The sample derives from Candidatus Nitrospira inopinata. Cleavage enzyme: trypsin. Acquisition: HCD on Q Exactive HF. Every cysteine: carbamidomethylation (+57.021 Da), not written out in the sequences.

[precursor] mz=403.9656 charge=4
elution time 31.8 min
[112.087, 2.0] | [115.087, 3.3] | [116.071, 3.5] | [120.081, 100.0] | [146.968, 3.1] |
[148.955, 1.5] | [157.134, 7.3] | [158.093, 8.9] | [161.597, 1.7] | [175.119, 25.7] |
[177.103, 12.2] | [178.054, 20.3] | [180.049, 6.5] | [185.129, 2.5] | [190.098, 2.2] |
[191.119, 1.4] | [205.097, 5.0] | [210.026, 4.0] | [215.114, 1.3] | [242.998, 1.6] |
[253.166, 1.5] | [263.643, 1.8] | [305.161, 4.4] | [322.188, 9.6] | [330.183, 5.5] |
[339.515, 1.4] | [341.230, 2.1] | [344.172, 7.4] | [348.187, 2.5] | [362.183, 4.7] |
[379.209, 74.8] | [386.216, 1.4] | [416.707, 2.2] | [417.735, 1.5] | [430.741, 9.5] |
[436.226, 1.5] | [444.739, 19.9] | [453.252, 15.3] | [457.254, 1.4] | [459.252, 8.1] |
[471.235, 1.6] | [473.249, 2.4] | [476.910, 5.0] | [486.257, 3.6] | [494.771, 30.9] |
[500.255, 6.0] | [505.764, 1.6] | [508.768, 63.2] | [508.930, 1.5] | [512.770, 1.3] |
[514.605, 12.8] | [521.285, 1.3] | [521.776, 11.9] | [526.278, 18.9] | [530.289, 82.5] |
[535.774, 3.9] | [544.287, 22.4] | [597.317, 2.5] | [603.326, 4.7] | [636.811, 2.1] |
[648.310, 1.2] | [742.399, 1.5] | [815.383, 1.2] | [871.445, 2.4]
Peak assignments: imm. R-NH3 at 112.087, imm. F at 120.081, a(2) at 157.134, y(1)-NH3 at 158.093, y(2)++ at 161.597, y(1) at 175.119, FG-CO internal at 177.103, b(2) at 185.129, FG internal at 205.097, y(4)++ at 263.643, y(2)-NH3 at 305.161, y(2) at 322.188, b(8)+++ at 339.515, b(3) at 341.230, y(3)-NH3 at 362.183, y(3) at 379.209, b(7)-NH3++ at 436.226, b(7)++ at 444.739, y(11)+++ at 476.910, b(8)-NH3++ at 500.255, y(8)++ at 505.764, b(8)++ at 508.768, y(12)+++ at 514.605, y(4) at 526.278, b(9)-NH3++ at 535.774, b(9)++ at 544.287, y(5) at 597.317, b(5) at 603.326, y(10)++ at 636.811, b(6)-NH3 at 742.399, b(7)-NH3 at 871.445
Best candidate: ALRFDREQAFGFR - confident, 99%
Mods: none | Formula: C73H109N23O19 | Theoretical neutral mass: 1611.8270 Da | Error: +3.9 ppm | Backbone bonds with an ion: 10 of 12 | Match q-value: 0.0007 | From protein: Urease subunit beta (ureB, A0A0S4KYM1) | Neutral mass: 1611.833 Da